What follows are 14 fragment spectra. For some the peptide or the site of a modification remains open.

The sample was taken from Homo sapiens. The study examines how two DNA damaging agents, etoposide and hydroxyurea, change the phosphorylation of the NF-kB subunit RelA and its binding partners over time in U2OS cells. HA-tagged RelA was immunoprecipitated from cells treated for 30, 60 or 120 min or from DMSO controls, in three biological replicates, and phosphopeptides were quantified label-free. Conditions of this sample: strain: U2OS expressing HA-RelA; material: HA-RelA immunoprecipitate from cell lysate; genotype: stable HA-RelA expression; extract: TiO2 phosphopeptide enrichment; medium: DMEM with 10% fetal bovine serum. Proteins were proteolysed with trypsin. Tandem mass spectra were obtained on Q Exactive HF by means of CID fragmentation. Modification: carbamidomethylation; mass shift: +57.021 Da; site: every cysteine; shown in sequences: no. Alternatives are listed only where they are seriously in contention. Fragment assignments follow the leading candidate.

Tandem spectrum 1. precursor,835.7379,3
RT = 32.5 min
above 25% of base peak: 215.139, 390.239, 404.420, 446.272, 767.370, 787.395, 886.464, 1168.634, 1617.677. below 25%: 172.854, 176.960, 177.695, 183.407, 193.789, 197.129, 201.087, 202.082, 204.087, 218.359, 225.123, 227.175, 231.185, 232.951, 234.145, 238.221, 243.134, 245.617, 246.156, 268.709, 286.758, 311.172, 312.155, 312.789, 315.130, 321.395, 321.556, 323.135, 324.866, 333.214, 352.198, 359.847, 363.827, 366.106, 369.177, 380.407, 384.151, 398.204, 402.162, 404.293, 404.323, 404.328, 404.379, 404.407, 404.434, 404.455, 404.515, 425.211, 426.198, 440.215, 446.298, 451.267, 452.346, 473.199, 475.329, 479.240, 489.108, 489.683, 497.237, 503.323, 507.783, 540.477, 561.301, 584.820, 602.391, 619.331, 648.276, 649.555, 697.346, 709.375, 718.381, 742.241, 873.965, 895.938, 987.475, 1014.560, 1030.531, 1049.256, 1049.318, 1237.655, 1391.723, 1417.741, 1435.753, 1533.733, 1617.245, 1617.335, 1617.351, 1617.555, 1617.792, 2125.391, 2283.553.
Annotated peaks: y7 (787.395), a2 (215.139), y11 (1168.634), y8 (886.464), y14 2+ (767.370), y4 (446.272), y14-H3PO4 (1435.753), y12-H3PO4 2+ (619.331), b5-H2O (426.198), b6-H2O (497.237), int(VP) (197.129), y14-H3PO4 2+ (718.381), b3-H2O (312.155), y12-H3PO4 (1237.655), y9 (1014.560), int(GGAE) (315.130), int(PTS(ph)) (366.106), y17 2+ (895.938), b2 (243.134), b4-H2O (369.177), int(PTS(ph)PGK) (648.276), y14 (1533.733), y11 2+ (584.820), y5 (561.301), int(SGG) (202.082), y9 2+ (507.783), y2 (246.156), b2-H2O (225.123), int(AE) (201.087)
Possible identities:
1) ELSGGAEAGTVPTS(ph)PGKVPEDSLAR	very likely, 90%
Elemental formula: C102H170N29O42P | Monoisotopic mass: 2504.1796 Da | Precursor mass error: +4.9 ppm

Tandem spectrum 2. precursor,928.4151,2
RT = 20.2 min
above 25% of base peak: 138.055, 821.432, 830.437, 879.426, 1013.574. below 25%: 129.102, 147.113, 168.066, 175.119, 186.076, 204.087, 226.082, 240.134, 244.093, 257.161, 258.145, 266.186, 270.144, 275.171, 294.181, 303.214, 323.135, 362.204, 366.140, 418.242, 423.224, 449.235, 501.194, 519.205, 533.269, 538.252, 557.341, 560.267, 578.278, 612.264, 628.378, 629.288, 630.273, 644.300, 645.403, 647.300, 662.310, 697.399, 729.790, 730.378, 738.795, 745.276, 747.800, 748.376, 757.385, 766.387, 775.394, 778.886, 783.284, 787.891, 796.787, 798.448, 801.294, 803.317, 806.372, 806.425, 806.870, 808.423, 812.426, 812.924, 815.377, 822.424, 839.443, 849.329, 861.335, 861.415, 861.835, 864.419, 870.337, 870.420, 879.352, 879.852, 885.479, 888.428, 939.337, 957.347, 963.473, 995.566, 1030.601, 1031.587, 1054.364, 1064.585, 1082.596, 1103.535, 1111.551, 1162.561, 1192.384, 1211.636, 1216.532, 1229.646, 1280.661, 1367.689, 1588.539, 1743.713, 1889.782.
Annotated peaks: prec-H3PO4 2+ (879.426), b10-H3PO4 (1013.574), y6-H3PO4 (647.300), y5 (578.278), y4 (449.235), b10 (1111.551), b5 (557.341), b7-H3PO4 (697.399), b6 (628.378), y3 (362.204), b8-H3PO4 (798.448), y1-H2O (129.102), y5-H2O (560.267), y2 (275.171), y7-H3PO4 (775.394), y9-H3PO4 (963.473), y2-H2O (257.161), y2-NH3 (258.145), b15-H3PO4 2+ M+1 (806.870), y1 (147.113), y6 (745.276), b9-H3PO4 (885.479), b15-H3PO4 2+ (806.372), b3-H2O (270.144)
Possible identities:
1) LSSLRAS(ph)TSKS(ph)ESSQK	very likely, 90%
Elemental formula: C68H124N22O34P2 | Monoisotopic mass: 1854.8126 Da | Precursor mass error: +1.7 ppm | Protein's organism: Homo sapiens

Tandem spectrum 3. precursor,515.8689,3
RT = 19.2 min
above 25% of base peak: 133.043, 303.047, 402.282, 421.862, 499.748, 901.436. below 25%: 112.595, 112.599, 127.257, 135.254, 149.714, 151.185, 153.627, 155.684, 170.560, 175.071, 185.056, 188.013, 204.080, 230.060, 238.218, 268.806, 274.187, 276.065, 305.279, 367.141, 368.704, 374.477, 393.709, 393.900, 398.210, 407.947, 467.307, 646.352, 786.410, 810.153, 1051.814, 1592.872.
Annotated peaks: y3 (402.282), y8-H3PO4 (901.436), y9-H3PO4 2+ (499.748), a1 (133.043), y5 (646.352), y7-H3PO4 2+ (393.709), b2 (276.065), y7-H3PO4 (786.410)
Possible identities:
1) CDSSPDS(ph)AEDVRK	very likely, 95%
Elemental formula: C56H93N18O29PS | Monoisotopic mass: 1544.5814 Da | Precursor mass error: +2.2 ppm

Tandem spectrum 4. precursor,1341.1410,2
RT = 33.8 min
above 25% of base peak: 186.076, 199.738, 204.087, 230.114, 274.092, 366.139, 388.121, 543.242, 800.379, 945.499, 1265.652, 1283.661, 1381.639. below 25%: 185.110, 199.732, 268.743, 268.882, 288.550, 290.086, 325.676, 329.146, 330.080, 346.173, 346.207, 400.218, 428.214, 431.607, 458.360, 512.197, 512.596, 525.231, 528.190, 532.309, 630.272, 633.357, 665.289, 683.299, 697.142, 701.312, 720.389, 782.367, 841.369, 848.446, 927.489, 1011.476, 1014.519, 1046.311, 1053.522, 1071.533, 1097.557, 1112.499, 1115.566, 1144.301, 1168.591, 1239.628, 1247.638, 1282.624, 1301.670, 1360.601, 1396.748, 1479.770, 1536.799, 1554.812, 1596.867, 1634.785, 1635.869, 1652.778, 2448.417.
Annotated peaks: y13 (1381.639), y9 (945.499), y13-H3PO4 (1283.661), int(PSSGVD) (543.242), b2 (230.114), y7 (720.389), y16-H3PO4 (1554.812), int(PSSGV) (428.214), y16 (1652.778), y5 (532.309), y14-H3PO4 (1396.748), y6 (633.357), y9-H2O (927.489), y3 (346.207), int(PSSG) (329.146), y16-H2O (1634.785), y10-H3PO4 (1014.519), y11-H3PO4 (1115.566), b14-H2O (1282.624), y10 (1112.499), b9-H2O (841.369), b11-H2O (1011.476), y8 (848.446)
Possible identities:
1) TQPSSGVDSAVGTLPATS(ph)PQSTSVQAK	very likely, 90%
Elemental formula: C108H182N31O46P | Monoisotopic mass: 2680.2593 Da | Precursor mass error: +3.0 ppm | Protein's organism: Homo sapiens

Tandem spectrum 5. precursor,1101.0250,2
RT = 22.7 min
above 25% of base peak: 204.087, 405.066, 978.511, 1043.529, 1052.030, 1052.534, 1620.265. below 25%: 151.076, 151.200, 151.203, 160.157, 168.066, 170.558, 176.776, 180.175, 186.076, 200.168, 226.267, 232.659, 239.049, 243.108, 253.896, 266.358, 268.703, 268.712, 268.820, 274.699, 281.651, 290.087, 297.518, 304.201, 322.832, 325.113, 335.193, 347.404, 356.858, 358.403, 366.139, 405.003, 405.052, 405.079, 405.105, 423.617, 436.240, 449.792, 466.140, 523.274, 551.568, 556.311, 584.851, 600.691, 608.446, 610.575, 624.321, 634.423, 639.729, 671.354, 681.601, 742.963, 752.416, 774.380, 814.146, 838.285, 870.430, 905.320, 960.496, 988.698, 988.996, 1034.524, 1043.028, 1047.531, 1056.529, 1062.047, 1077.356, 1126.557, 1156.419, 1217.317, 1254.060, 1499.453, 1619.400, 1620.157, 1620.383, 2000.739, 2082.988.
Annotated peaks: prec-H3PO4 2+ M+1 (1052.534), prec-H3PO4 2+ (1052.030), y9 (978.511), y6 (624.321), b6 (556.311), y7 (752.416), b12 (1056.529), y4 (436.240), y3 (335.193), y10-H3PO4 (1047.531), y5 (523.274), y9-H2O (960.496), b10 (870.430), y16-H3PO4 2+ (774.380)
Possible identities:
1) KLGAGEGGEASVS(ph)PEKTSTTSK	very likely, 90%
Elemental formula: C87H150N25O39P | Monoisotopic mass: 2200.0260 Da | Precursor mass error: +4.3 ppm | Protein's organism: Homo sapiens

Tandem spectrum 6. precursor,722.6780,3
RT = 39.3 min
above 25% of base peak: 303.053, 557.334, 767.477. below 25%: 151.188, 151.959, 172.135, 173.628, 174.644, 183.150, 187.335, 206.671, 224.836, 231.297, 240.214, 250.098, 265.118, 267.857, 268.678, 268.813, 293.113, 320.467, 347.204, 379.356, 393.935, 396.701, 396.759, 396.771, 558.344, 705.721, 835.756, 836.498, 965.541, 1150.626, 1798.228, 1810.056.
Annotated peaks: y5 (557.334), y7 (767.477), b2 (293.113), y3 (347.204), y9-H3PO4 (965.541), y11-H3PO4 (1150.626), y8-H3PO4 (836.498), a2 (265.118)
Possible identities:
1) YESQEPLAGQES(ph)PLPLATR	very likely, 90%
Elemental formula: C91H145N24O35P | Monoisotopic mass: 2165.0042 Da | Precursor mass error: +3.7 ppm | Protein's organism: Homo sapiens

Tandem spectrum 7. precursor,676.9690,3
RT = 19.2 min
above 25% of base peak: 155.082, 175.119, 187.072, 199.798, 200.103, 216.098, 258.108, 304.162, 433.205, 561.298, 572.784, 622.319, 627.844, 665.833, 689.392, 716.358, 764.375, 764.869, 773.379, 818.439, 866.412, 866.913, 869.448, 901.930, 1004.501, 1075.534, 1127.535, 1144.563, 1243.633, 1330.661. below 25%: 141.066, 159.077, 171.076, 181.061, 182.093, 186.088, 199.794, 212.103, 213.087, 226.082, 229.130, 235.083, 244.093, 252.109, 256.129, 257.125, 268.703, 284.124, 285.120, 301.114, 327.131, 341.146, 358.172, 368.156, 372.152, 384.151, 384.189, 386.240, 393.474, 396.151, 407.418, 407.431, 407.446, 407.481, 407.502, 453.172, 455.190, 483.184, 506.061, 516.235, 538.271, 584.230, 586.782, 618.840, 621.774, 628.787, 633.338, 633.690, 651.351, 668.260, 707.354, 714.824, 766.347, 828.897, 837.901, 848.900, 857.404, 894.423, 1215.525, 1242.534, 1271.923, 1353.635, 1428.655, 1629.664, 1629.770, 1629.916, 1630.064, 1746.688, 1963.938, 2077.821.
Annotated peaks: y12-H3PO4 2+ (665.833), y8 (1004.501), y2 (304.162), y13-H3PO4 2+ (716.358), y16-H3PO4 2+ M+1 (866.913), b3 (200.103), y10-H3PO4 2+ (572.784), y14-H3PO4 2+ (773.379), y11-H3PO4 2+ (622.319), y10-H3PO4 (1144.563), y11-H3PO4 (1243.633), y12-H3PO4 (1330.661), int(GE) (187.072), y16-H3PO4 2+ (866.412), y4 (561.298), y6 (818.439), y1 (175.119), y9 (1075.534), int(NT) (216.098), y5 (689.392), int(AGE) (258.108), y3 (433.205), y17-H3PO4 2+ (901.930), int(EKK) (386.240), y15-H3PO4 2+ (837.901), b4 (257.125), a4 (229.130), int(EN) (244.093), int(GE-CO) (159.077), int(EN-H2O) (226.082), y9 2+ (538.271), int(GEN) (301.114), y12 2+ (714.824), b3-H2O (182.093), y10 (1242.534), int(AGEN) (372.152), b5-H2O (368.156), b6-NH3 (483.184), y10 2+ (621.774), b7-NH3 (584.230)
Possible identities:
1) GAAGENTSVS(ph)AGEEKKEER	near certain, 99%
Elemental formula: C77H130N25O37P | Monoisotopic mass: 2027.8797 Da | Precursor mass error: +2.7 ppm | Protein's organism: Homo sapiens

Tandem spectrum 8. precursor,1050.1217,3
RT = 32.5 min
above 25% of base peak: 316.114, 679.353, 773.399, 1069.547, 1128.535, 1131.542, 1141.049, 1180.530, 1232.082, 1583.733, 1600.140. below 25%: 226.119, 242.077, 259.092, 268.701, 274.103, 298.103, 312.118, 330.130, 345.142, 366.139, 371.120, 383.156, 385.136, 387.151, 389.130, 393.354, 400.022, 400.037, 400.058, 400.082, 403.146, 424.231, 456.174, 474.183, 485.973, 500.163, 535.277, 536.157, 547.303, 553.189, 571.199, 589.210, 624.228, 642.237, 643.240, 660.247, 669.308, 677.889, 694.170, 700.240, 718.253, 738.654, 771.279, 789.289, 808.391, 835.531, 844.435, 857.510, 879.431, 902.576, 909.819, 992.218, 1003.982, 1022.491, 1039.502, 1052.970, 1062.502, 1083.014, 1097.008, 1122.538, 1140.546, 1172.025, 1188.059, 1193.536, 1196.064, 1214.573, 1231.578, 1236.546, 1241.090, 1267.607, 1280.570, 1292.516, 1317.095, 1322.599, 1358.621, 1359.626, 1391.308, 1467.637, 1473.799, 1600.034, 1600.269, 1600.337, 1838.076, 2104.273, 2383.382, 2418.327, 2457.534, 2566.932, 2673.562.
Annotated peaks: y20-H3PO4 2+ (1131.542), y9 (1069.547), y6 (773.399), y13 (1583.733), y20 2+ (1180.530), int(GEE) (316.114), y22-H3PO4 2+ M+1 (1232.082), b8 (789.289), y17-H3PO4 2+ (1003.982), b7 (660.247), y21-H3PO4 2+ (1196.064), b4 (389.130), b5-H2O (500.163), b6 (589.210), y22-H3PO4 2+ (1231.578), b3-H2O (242.077), b6-H2O (571.199), int(SGE) (274.103), b8-H2O (771.279), y4 (547.303), y21-NH3 2+ (1236.546), y11 M+1 (1359.626), y7 (844.435), y22 2+ (1280.570), y11 (1358.621), y20-NH3 2+ (1172.025), b24-H2O 2+ (1292.516), int(GEE-H2O) (298.103), y18-H3PO4 2+ (1039.502), y17 2+ (1052.970), b4-H2O (371.120), y9 2+ (535.277), int(EE) (259.092), int(PQ) (226.119), int(EEA-H2O) (312.118), b7-H2O (642.237), b15-H3PO4 (1467.637), y19-H3PO4 2+ (1083.014), int(SGEE) (403.146), int(EEA) (330.130), int(GEEA) (387.151)
Possible identities:
1) DSGEEAAEPSAPS(ph)RTPQCEPQAPEMLQR	toss-up, 55%
2) DSGEEAAEPSAPSRT(ph)PQCEPQAPEMLQR	long shot, 35%
The site of the modification is ambiguous.
Protein's organism: Homo sapiens

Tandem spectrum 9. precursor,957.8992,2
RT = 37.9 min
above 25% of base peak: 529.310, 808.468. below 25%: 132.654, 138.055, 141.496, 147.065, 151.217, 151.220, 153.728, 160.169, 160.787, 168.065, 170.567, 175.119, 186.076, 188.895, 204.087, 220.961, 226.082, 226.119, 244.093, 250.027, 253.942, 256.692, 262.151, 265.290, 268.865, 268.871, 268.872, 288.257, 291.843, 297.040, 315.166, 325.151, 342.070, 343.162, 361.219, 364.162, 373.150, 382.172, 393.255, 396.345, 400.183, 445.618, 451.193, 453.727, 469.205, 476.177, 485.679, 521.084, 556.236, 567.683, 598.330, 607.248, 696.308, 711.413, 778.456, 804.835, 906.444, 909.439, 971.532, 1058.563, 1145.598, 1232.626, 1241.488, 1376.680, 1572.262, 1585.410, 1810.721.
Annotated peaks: y8-H3PO4 (808.468), y5 (529.310), y2 (262.151), y8 (906.444), y14-H3PO4 (1376.680), y12-H3PO4 (1232.626), b3-H3PO4 (244.093), y9-H3PO4 (971.532), y6-H3PO4 (598.330), y11-H3PO4 (1145.598), b4-H3PO4 (343.162), y10-H3PO4 (1058.563), b5-H3PO4 (400.183), y6 (696.308), y3 (361.219), y7-H3PO4 (711.413), y1 (175.119), b3 (342.070), y17-NH3 (1810.721)
Possible identities:
1) SSS(ph)VGSSSSYPIS(ph)PAVSR	toss-up, 40%
2) SS(ph)SVGSSSSYPIS(ph)PAVSR	long shot, 30%
3) S(ph)SSVGSSSSYPIS(ph)PAVSR	long shot, 25%
The site of the modification is ambiguous.
Protein's organism: Homo sapiens

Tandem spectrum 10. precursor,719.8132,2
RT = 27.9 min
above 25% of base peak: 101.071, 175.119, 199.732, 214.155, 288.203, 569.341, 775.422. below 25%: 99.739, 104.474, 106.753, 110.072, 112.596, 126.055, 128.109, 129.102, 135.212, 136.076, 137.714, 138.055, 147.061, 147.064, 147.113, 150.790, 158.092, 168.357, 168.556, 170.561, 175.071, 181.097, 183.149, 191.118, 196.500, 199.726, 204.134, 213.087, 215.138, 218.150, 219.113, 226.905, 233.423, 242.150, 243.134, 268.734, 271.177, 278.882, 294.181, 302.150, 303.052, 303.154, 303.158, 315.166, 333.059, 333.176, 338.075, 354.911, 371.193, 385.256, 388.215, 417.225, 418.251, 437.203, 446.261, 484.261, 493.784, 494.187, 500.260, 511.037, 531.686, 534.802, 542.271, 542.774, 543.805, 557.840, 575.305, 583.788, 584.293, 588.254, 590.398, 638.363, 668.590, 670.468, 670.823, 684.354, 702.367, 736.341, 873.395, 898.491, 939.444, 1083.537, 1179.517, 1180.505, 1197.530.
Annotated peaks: y5 (569.341), y1 (175.119), y2 (288.203), y7-H3PO4 (775.422), y7 2+ (437.203), y2-NH3 (271.177), y9 2+ M+1 (542.774), y6-H3PO4 (638.363), y9 2+ (542.271), y10-H3PO4 2+ M+1 (584.293), prec-H3PO4 2+ (670.823), y1-NH3 (158.092), y7-H3PO4 2+ (388.215), y10-H3PO4 2+ (583.788), y9 (1083.537), y3 (385.256), y6 (736.341), b3-H2O (338.075), y7 (873.395), imm. H (110.072), b2 (175.071), b6-H3PO4 2+ (303.158)
Possible identities:
1) SST(ph)PLHS(ph)PSPIR	likely, 70%
2) S(ph)STPLHS(ph)PSPIR	long shot, 20%
3) SS(ph)TPLHS(ph)PSPIR	long shot, 5%
The site of the modification is ambiguous.
Protein's organism: Homo sapiens

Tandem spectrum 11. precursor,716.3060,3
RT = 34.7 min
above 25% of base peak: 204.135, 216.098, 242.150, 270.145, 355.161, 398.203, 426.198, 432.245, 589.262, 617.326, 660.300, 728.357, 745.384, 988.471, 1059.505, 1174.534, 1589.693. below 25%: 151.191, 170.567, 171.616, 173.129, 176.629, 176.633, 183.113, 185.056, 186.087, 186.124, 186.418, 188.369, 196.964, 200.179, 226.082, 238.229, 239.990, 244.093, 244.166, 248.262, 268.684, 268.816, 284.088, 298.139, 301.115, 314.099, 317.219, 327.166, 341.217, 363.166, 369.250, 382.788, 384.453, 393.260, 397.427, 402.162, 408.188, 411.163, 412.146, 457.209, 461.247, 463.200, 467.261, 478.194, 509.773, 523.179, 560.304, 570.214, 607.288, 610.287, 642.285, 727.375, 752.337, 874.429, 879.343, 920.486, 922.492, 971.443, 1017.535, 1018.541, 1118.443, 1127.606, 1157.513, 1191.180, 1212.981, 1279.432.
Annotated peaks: y6 (617.326), b5-H3PO4 (426.198), b6-H3PO4 (589.262), y2 (204.135), y9 (988.471), b7-H3PO4 (660.300), y7-NH3 (728.357), int(LGA) (242.150), y7 (745.384), y4 (432.245), b4-H3PO4 (355.161), y11 (1174.534), int(SQ) (216.098), y10 (1059.505), y8 (874.429), y3 (317.219), b3-H3PO4 (298.139), int(ASQD) (402.162), int(DAN) (301.115), int(QD) (244.093), y2-H2O (186.124), y11-NH3 (1157.513), y9-NH3 (971.443), int(GAYA) (363.166), y7-H2O (727.375), int(AN) (186.087), y5 (560.304), b2-H3PO4 (185.056)
Possible identities:
1) DS(ph)LGAYASQDANEQGQDLGK	near certain, 99%
Elemental formula: C84H132N25O39P | Monoisotopic mass: 2145.8852 Da | Precursor mass error: +5.1 ppm | Protein's organism: Homo sapiens

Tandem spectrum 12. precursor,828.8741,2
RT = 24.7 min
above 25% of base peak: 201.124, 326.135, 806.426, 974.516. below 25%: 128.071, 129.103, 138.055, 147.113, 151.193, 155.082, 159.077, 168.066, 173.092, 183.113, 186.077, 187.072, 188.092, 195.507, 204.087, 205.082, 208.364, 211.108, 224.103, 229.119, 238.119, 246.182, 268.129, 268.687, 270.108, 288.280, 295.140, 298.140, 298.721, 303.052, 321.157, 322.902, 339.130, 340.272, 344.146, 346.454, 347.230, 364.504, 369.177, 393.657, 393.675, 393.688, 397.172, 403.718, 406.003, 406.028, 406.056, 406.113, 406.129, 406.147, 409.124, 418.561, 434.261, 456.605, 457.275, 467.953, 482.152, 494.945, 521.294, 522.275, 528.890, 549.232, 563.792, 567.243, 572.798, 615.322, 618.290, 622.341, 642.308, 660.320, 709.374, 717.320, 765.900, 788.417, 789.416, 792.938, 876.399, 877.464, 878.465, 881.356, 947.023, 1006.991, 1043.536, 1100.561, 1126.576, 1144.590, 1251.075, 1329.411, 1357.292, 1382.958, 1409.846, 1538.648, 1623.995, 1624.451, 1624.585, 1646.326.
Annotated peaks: y8 (806.426), y10 (974.516), b3-H2O (326.135), a2 (201.124), b2-H2O (211.108), y1 (147.113), y11-H3PO4 (1043.536), b3 (344.146), b4-H2O (397.172), y9 (877.464), int(DA) (187.072), y1-H2O (129.103), y3 (347.230), y6 (622.341), y5 (521.294), y11-H3PO4 2+ (522.275), y4 (434.261), b2 (229.119), y8-H2O (788.417), y7 (709.374), int(AT) (173.092), y12-H3PO4 (1144.590), y8 2+ (403.718), y2 (246.182), int(DA-CO) (159.077), y12-H3PO4 2+ (572.798), int(AT-H2O) (155.082)
Possible identities:
1) EVDATS(ph)PAPSTSSTVK	near certain, 99%
Elemental formula: C65H110N17O31P | Monoisotopic mass: 1655.7291 Da | Precursor mass error: +2.7 ppm | Protein's organism: Homo sapiens

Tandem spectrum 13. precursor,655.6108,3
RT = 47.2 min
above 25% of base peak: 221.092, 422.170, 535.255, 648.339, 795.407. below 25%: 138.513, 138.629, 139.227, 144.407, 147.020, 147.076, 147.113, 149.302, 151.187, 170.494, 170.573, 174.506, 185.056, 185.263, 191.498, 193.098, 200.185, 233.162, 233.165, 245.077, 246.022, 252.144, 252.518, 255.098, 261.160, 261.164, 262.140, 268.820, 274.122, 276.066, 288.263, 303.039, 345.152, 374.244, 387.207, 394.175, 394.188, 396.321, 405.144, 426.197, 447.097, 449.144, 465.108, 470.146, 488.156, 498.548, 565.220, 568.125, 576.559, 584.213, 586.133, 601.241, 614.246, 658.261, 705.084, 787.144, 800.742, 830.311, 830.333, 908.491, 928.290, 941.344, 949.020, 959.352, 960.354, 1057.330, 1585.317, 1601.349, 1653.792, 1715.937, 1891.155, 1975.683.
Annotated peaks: y6 (795.407), y3 (422.170), y4 (535.255), y5 (648.339), int(IF-CO) (233.165), int(IF) (261.160), y2 (262.140), b9-H3PO4 (830.311), y7 (908.491), b5-H3PO4 (488.156), b5 (586.133), b10 (1057.330), b10-H3PO4 M+1 (960.354), b10-H3PO4 (959.352), b6-H3PO4 (601.241), int(DE) (245.077), b7-H3PO4 (658.261), y1 (147.113), int(IFL) (374.244), int(CL) (274.122), y3-NH3 (405.144), int(CD) (276.066), b5-H2O (568.125), b9 (928.290), b2-NH3 (185.056), int(LLC) (387.207)
Possible identities:
1) NSGS(ph)CLGGDEIFLLCDK	likely, 65%
2) NS(ph)GSCLGGDEIFLLCDK	long shot, 35%
The site of the modification is ambiguous.
Protein's organism: Homo sapiens

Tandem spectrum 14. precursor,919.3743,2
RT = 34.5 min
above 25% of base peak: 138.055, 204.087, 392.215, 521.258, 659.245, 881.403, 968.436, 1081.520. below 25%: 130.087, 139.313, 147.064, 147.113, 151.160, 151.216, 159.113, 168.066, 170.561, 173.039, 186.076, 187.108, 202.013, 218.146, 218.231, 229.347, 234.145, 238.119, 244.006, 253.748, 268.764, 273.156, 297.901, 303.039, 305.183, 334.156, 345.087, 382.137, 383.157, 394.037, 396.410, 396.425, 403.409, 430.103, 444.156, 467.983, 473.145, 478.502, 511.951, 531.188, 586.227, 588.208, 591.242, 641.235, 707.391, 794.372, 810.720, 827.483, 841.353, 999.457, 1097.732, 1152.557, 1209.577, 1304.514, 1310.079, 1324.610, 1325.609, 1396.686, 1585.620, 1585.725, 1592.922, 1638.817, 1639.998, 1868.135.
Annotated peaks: y9 (968.436), y10 (1081.520), y8 (881.403), y4 (392.215), b7-H3PO4 (659.245), y5 (521.258), y2 (234.145), b5-H3PO4 (531.188), y12 (1209.577), a2 (159.113), b6-H3PO4 (588.208), b2 (187.108), y13 M+1 (1325.609), y7 (794.372), y13 (1324.610), y1 (147.113), y11 (1152.557), y3 (305.183), y1-NH3 (130.087)
Possible identities:
1) SVS(ph)CDGALSSCIESASK	very likely, 85%
2) S(ph)VSCDGALSSCIESASK	long shot, 10%
The site of the modification is ambiguous.
Elemental formula: C68H117N20O33PS2 | Monoisotopic mass: 1836.7271 Da | Precursor mass error: +3.8 ppm | Protein's organism: Homo sapiens